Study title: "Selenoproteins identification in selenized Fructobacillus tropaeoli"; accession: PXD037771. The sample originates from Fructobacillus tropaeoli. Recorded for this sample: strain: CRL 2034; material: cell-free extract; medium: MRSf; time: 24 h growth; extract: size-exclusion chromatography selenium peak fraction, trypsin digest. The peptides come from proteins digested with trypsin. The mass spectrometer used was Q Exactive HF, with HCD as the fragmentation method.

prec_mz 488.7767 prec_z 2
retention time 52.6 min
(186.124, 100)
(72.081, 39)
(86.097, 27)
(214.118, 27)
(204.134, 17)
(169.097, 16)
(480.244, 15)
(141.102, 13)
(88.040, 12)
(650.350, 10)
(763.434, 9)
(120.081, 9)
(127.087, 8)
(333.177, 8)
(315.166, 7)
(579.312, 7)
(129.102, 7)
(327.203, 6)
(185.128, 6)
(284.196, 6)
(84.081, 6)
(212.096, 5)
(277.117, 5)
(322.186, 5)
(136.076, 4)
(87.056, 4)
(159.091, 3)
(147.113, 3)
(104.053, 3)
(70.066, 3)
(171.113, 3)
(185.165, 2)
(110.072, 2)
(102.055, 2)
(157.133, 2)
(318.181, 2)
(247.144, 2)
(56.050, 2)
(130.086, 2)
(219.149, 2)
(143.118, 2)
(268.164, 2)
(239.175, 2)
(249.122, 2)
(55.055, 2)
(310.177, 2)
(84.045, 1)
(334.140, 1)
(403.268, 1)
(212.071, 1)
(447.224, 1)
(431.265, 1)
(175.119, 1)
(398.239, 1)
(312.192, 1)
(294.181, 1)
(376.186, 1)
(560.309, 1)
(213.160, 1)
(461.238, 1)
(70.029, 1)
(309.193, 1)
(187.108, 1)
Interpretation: NVLAVFEGK, almost certain
PTMs: none | Elemental formula: C45H73N11O13 | Error: -0.1 ppm | Bond coverage: 7 of 8 | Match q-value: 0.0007 | Neutral mass: 975.539 Da | Order not fixed by the main ion series: N1-V2
Annotation: [(72.081, "Imm-V"), (84.045, "Imm-E-H2O"), (84.081, "Imm-K-NH3"), (86.097, "Imm-L/I"), (87.056, "a1"), (102.055, "Imm-E"), (120.081, "Imm-F"), (129.102, "y1-H2O"), (130.086, "y1-NH3"), (143.118, "int AV-CO"), (147.113, "y1"), (157.133, "int LA-CO"), (171.113, "int AV"), (185.128, "int LA"), (185.165, "int VL-CO"), (186.124, "a2"), (187.108, "y2-NH3"), (204.134, "y2"), (213.160, "int VL"), (214.118, "b2"), (219.149, "int VF-CO"), (247.144, "int VF"), (249.122, "int FE-CO"), (277.117, "int FE"), (284.196, "int VLA"), (309.193, "b3-H2O"), (310.177, "b3-NH3"), (315.166, "y3-H2O"), (318.181, "int AVF"), (327.203, "b3"), (333.177, "y3"), (334.140, "int FEG"), (376.186, "int VFE"), (398.239, "b4"), (431.265, "int LAVF"), (447.224, "int AVFE"), (480.244, "y4"), (579.312, "y5"), (650.350, "y6"), (763.434, "y7")]